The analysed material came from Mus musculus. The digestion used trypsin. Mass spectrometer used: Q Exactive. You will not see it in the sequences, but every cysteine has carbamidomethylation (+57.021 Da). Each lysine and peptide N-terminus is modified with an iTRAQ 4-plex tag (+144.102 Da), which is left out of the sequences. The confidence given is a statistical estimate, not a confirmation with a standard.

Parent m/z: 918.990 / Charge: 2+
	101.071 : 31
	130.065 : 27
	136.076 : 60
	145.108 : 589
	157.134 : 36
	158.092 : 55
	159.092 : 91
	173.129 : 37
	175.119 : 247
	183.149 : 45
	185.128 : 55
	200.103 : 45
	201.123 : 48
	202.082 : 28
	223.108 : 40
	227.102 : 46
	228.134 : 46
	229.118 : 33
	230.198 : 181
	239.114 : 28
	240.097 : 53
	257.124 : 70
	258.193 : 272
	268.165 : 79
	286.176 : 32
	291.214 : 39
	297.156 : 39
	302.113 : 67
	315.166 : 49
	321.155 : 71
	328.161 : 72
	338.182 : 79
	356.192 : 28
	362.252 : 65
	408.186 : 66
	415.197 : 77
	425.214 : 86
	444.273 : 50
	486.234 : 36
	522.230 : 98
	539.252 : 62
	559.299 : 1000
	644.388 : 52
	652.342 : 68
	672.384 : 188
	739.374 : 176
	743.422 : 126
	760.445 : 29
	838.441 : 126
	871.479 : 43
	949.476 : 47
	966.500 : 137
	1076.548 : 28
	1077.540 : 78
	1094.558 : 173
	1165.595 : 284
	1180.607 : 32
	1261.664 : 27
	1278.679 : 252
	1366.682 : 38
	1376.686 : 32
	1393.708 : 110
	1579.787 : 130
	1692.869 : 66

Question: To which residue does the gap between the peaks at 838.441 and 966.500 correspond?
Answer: The gap is 128.059, which matches glutamine (Q), residue mass 128.059.

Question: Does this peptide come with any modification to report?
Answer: Negative.

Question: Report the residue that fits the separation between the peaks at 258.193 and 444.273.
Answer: The gap equals 186.080 and corresponds to tryptophan (W), which has a residue mass of 186.079.

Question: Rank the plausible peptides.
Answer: {"IWDLAQQVSLNSYR": "very strong"}

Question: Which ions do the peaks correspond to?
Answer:
175.119: y1
338.182: y2
425.214: y3
539.252: y4
652.342: y5
739.374: y6
838.441: y7
966.500: y8
1094.558: y9
1165.595: y10
1278.679: y11
1393.708: y12
1579.787: y13
258.193: b1
444.273: b2
559.299: b3
672.384: b4
743.422: b5
871.479: b6
158.092: y1-NH3
321.155: y2-NH3
408.186: y3-NH3
522.230: y4-NH3
949.476: y8-NH3
1076.548: y9-H2O
1077.540: y9-NH3
1261.664: y11-NH3
1376.686: y12-NH3
230.198: a1
644.388: a4
157.134: int. LA-CO
173.129: int. SL-CO
185.128: int. LA
200.103: int. AQ
201.123: int. SL
202.082: int. NS
228.134: int. QV
229.118: int. DL
257.124: int. QQ
297.156: int. QVS-H2O
302.113: int. WD
315.166: int. QVS
328.161: int. AQQ
356.192: int. QQV
415.197: int. WDL
486.234: int. WDLA
101.071: immonium Q
136.076: immonium Y
159.092: immonium W
145.108: whole tag